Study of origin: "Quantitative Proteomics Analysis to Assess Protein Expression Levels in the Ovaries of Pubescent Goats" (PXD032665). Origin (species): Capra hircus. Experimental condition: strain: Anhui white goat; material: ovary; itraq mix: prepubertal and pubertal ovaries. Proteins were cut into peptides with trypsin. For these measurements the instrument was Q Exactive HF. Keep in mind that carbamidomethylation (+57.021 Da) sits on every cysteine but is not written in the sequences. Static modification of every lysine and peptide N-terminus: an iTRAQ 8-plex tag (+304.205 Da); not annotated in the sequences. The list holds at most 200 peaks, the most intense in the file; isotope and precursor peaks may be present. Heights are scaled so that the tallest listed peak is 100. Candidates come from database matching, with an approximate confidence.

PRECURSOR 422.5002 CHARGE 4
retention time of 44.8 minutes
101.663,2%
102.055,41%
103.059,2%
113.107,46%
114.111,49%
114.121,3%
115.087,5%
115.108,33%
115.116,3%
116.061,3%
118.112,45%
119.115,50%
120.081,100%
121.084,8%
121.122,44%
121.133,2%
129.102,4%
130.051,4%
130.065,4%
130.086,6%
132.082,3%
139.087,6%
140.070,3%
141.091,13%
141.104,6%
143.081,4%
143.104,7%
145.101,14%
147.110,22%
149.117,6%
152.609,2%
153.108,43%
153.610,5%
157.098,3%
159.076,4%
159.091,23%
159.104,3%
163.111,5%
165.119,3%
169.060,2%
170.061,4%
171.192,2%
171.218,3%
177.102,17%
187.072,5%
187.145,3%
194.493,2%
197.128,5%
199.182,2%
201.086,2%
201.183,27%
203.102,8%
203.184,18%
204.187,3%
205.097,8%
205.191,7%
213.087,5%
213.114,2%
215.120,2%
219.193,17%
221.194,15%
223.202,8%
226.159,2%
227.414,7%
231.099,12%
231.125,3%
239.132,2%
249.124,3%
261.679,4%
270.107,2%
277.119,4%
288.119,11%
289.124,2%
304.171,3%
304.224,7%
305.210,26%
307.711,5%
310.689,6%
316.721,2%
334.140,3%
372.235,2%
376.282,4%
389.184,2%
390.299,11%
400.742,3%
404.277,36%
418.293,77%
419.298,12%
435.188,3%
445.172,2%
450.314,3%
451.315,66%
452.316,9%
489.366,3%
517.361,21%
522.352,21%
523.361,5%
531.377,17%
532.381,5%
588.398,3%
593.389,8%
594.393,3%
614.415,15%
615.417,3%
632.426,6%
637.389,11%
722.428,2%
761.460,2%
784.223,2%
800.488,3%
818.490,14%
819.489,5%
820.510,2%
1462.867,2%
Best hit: IITEGFEAAK [99%]
PTMs: only the fixed ones; Formula: C63[13C]14H127N17[15N]2O22; Bonds covered: 9 of 9; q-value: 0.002; Precursor neutral mass: 1685.972 Da; Residues the ladder does not order: none
Peak assignments:
ion	m/z
y1	451.315
y1^2+	226.159
y2	522.352
y2^2+	261.679
y3	593.389
y4	722.428
b1	418.293
b2	531.377
b3	632.426
b4	761.460
b5	818.490
b3-H2O	614.415
b5-H2O	800.488
a1	390.299
TEG-H2O internal	270.107
TEG internal	288.119
EGF internal	334.140
imm E	102.055
whole tag	305.210
reporter	113.107
reporter	114.111
reporter	114.121
reporter	115.108
reporter	115.116
reporter	118.112
reporter	119.115
reporter	121.122
imm E M+1	103.059
TEG internal M+1	289.124
b1 M+1	419.298
y1 M+1	452.316
b2 M+1	532.381
y3 M+1	594.393
b3-H2O M+1	615.417
b5 M+1	819.489